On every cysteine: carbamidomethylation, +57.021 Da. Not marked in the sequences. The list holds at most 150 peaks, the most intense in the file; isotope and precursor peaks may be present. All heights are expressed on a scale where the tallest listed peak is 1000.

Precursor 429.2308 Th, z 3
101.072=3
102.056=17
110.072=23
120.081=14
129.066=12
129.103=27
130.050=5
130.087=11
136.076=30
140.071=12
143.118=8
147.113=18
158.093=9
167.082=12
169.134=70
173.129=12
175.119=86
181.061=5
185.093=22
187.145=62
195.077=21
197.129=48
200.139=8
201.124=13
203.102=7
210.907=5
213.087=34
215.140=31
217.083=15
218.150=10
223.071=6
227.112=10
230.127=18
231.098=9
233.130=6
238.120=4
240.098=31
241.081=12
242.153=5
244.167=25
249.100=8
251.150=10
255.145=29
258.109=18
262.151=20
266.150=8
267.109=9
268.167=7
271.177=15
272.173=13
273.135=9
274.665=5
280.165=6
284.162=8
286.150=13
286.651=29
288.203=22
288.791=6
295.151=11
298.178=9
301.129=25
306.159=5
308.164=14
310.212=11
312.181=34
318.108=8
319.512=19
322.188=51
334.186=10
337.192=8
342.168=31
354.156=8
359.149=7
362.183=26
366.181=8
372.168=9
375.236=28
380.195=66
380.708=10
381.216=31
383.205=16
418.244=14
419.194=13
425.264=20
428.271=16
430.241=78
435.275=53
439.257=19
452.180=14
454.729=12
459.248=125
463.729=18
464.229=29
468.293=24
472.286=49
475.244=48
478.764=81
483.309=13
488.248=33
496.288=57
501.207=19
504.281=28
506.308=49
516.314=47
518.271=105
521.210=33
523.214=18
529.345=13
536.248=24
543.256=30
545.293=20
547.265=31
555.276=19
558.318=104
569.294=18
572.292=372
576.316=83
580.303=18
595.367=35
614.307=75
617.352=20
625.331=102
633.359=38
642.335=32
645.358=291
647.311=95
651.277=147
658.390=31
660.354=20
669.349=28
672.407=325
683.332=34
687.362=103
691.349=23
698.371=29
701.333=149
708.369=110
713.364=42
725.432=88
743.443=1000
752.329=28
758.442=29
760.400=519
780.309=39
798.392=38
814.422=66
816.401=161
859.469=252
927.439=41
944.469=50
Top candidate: ETVPVIEHYAK (0.99)
Modifications: none
Formula: C59H92N14O18
Calculated monoisotopic mass: 1284.6714 Da
Error: -0.6 ppm
Cleavages seen: 9 of 10
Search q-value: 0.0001
Protein's organism: Toxoplasma gondii
Order not shown by the fragments: E1-T2
What each peak is: 760.40 -> y6+, 859.47 -> y7+, 518.27 -> y4+, 647.31 -> y5+, 478.76 -> y8++, 213.09 -> b2-H2O+, 381.22 -> y3+, 136.08 -> Y immonium, 129.10 -> y1-H2O+, 110.07 -> H immonium, 319.51 -> y8+++, 147.11 -> y1+, 102.06 -> a1+, 201.12 -> y2-NH3+, 130.09 -> y1-NH3+, 218.15 -> y2+, 380.71 -> y6++, 231.10 -> b2+, 200.14 -> y2-H2O+, 203.10 -> a2+
Another precursor seems to contribute: EQLTLEPYHR, 3+, precursor 429.22. Ions: 175.12 -> y1+, 258.11 -> b2+, 475.24 -> y3+, 572.29 -> y4+, 701.33 -> y5+, 814.42 -> y6+

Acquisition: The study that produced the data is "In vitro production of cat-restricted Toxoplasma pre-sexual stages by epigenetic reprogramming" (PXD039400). Organisms in this study: Homo sapiens and Toxoplasma gondii RH. Sample details: strain: RH AP2XII-1 mAID / AP2XI-2 mAID; material: infected human foreskin fibroblast cells; genotype: AP2XII-1 and AP2XI-2 conditional double knockdown (auxin-inducible degron); treatment: indole-3-acetic acid (AP2 depletion); time: 48 h; medium: DMEM with 10% fetal bovine serum. Protein digestion was performed with trypsin. The data come from Q Exactive HF.